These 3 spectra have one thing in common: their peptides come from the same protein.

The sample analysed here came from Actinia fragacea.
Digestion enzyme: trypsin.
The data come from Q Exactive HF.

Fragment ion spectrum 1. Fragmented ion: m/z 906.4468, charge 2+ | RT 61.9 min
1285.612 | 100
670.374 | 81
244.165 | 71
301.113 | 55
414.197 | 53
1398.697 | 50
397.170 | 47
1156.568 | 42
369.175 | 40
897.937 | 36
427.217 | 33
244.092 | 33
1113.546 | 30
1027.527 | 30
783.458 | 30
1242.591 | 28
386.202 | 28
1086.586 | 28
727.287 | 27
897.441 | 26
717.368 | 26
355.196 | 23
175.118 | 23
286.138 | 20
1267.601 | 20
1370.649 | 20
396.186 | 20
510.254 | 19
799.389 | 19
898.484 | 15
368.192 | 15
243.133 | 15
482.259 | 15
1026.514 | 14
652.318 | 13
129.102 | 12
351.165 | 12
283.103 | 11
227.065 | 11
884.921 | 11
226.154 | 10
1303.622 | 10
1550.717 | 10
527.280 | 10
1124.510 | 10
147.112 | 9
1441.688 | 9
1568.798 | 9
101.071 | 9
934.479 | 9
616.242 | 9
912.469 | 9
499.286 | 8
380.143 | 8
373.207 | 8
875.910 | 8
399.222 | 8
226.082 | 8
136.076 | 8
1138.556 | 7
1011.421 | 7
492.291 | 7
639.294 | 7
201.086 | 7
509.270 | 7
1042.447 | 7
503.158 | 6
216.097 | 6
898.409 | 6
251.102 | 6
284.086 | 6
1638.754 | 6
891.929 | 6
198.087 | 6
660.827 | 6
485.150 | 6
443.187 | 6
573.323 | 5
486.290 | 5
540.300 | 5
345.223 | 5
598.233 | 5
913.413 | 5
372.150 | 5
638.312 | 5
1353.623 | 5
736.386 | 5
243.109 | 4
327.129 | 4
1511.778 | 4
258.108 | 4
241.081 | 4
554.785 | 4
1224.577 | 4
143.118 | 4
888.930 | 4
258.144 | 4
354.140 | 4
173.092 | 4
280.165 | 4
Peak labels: 147.11: y1 | 244.17: y2 | 373.21: y3 | 486.29: y4 | 573.32: y5 | 670.37: y6 | 783.46: y7 | 898.48: y8 | 1027.53: y9 | 1156.57: y10 | 1285.61: y11 | 1398.70: y12 | 1511.78: y13 | 1568.80: y14 | 244.09: b2 | 301.11: b3 | 414.20: b4 | 527.28: b5 | 129.10: y1-H2O | 226.15: y2-H2O | 355.20: y3-H2O | 1138.56: y10-H2O | 1267.60: y11-H2O | 226.08: b2-H2O | 227.07: b2-NH3 | 283.10: b3-H2O | 284.09: b3-NH3 | 396.19: b4-H2O | 397.17: b4-NH3 | 509.27: b5-H2O | 510.25: b5-NH3 | 638.31: b6-H2O | 639.29: b6-NH3 | 1011.42: b9-H2O | 1124.51: b10-H2O | 1550.72: b14-H2O | 101.07: a1 | 216.10: a2 | 386.20: a4 | 499.29: a5 | 897.44: p-H2O^2 | 897.94: p-NH3^2 | 243.13: internal IE | 286.14: internal DGL | 399.22: internal DGLI | 427.22: internal PSLE | 503.16: internal EEED
Possible sequences:
  QDGLIEEEDIPSLEPK, probability 99%

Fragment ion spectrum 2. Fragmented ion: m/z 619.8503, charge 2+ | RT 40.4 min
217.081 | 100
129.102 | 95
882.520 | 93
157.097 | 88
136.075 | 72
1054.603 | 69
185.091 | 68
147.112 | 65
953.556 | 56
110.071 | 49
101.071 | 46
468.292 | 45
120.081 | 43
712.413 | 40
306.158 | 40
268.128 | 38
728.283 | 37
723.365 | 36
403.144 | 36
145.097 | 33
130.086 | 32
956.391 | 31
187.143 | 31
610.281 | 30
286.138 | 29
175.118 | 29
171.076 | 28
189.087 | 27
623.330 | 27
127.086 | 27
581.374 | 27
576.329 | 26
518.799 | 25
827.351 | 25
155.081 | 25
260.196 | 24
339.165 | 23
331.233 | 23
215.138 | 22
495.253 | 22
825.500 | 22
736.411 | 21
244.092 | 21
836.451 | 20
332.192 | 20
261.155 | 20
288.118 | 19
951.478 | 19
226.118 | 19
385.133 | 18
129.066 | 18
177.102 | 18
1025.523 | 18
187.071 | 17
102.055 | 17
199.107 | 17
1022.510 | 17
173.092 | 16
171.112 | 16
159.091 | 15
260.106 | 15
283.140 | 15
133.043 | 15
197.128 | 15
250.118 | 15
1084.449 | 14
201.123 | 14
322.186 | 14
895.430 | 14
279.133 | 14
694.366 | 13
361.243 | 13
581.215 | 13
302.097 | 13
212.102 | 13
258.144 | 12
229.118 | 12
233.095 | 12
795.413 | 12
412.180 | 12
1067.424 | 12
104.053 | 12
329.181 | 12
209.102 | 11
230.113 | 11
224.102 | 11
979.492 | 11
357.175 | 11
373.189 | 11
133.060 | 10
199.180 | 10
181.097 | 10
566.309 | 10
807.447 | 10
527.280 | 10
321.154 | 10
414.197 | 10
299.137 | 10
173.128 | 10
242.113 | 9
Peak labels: 147.11: y1 | 260.20: y2 | 331.23: y3 | 468.29: y4 | 581.37: y5 | 712.41: y6 | 825.50: y7 | 882.52: y8 | 953.56: y9 | 1054.60: y10 | 576.33: y11^2 | 185.09: b2 | 286.14: b3 | 357.18: b4 | 414.20: b5 | 527.28: b6 | 979.49: b10 | 129.10: y1-H2O | 130.09: y1-NH3 | 518.80: y10-H2O^2 | 268.13: b3-H2O | 339.17: b4-H2O | 157.10: a2 | 258.14: a3 | 329.18: a4 | 212.10: internal TAG-H2O | 230.11: internal TAG | 322.19: internal LHA | 373.19: internal AGLM | 104.05: immonium M | 110.07: immonium H
Possible sequences:
  SPTAGLMLHALK, probability 99%

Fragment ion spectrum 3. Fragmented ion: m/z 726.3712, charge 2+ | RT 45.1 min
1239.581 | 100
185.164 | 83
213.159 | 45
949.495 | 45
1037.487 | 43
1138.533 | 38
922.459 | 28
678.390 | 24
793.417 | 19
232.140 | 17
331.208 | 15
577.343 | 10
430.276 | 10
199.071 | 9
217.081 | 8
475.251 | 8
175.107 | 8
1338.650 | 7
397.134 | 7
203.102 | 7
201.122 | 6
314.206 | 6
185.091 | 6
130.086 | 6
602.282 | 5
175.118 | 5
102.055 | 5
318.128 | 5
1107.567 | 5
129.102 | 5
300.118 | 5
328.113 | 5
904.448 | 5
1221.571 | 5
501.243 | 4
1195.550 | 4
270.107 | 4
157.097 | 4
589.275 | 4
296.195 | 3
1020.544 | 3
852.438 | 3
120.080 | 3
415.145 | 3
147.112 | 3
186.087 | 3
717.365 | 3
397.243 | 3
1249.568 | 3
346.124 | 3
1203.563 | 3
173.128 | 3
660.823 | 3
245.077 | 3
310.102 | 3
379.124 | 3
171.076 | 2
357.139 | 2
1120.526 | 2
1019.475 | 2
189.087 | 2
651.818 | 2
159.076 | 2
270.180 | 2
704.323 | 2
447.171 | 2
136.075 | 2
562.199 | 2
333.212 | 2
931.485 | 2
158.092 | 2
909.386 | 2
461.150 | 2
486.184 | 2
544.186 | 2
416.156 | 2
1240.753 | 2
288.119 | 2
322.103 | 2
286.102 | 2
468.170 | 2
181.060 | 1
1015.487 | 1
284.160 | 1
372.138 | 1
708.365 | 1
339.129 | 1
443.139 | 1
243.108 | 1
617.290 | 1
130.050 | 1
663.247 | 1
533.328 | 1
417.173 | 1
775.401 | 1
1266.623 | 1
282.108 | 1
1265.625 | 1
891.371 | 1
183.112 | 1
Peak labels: 175.12: y1 | 232.14: y2 | 331.21: y3 | 430.28: y4 | 577.34: y5 | 678.39: y6 | 793.42: y7 | 922.46: y8 | 1037.49: y9 | 1138.53: y10 | 1239.58: y11 | 1338.65: y12 | 213.16: b2 | 314.21: b3 | 158.09: y1-NH3 | 775.40: y7-H2O | 904.45: y8-H2O | 1019.48: y9-H2O | 1120.53: y10-H2O | 1221.57: y11-H2O | 660.82: y12-H2O^2 | 296.20: b3-H2O | 397.24: b4-H2O | 185.16: a2 | 717.37: p-H2O^2 | 129.10: internal VG-CO | 157.10: internal VG | 173.13: internal VT-CO | 175.11: internal TT-CO | 183.11: internal VT-H2O | 185.09: internal TT-H2O | 201.12: internal VT | 203.10: internal TT | 245.08: internal DE | 300.12: internal TTD-H2O | 318.13: internal TTD | 447.17: internal TTDE | 461.15: internal TDED | 102.06: immonium E | 120.08: immonium F
Possible sequences:
  IVTTDEDTFVVGR, probability 99%
Likely co-fragmented peptide: ESESAPGDFSLSVK, 2+, precursor 726.85. Ions: 147.11: y1 | 217.08: b2 | 333.21: y3 | 346.12: b3 | 533.33: y5 | 852.44: y8 | 949.50: y9 | 1107.57: y11

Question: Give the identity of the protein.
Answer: Uncharacterized protein LOC116294664 isoform X1 (LOC116294664, A0A6P8HZX9, Actinia tenebrosa).

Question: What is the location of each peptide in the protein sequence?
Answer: IVTTDEDTFVVGR (170-182), QDGLIEEEDIPSLEPK (537-552), SPTAGLMLHALK (557-568).

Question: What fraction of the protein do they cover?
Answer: 41 of 626 residues covered (7%).